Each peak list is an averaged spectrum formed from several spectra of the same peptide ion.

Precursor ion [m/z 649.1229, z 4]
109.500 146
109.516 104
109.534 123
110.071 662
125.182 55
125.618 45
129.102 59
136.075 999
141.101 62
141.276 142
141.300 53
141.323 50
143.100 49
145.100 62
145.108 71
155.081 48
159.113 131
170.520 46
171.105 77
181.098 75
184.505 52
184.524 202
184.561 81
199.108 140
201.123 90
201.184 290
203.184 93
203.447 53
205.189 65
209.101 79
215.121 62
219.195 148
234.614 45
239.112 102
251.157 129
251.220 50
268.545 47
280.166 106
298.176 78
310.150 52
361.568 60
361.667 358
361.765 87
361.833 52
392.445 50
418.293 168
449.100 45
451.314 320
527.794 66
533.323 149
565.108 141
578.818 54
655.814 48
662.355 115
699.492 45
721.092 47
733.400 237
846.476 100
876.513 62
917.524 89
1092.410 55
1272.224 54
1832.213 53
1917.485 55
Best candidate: (itraq8)-IDEAIAHTPTVIDLYSVK(itraq8) (0.90)
PTMs: an iTRAQ 8-plex tag on the N-terminus and an iTRAQ 8-plex tag on K18
Theoretical neutral mass: 2592.4624 Da
Share of listed intensity explained: 42%
Backbone bonds with an ion: 8 of 17
Protein's organism: Arabidopsis thaliana
Residues whose order the peaks leave open: T8-V17
Identified fragments: y1 = 451.314 | b1 = 418.293 | b2 = 533.323 | b3 = 662.355 | b4 = 733.400 | b5 = 846.476 | b6 = 917.524 | b7++ = 527.794 | internal-PTV-H2O = 280.166 | internal-PTV = 298.176 | internal-AHT = 310.150 | imm H = 110.071 | imm Y = 136.075

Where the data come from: Biological source: Arabidopsis thaliana. Precursor fragmentation: HCD.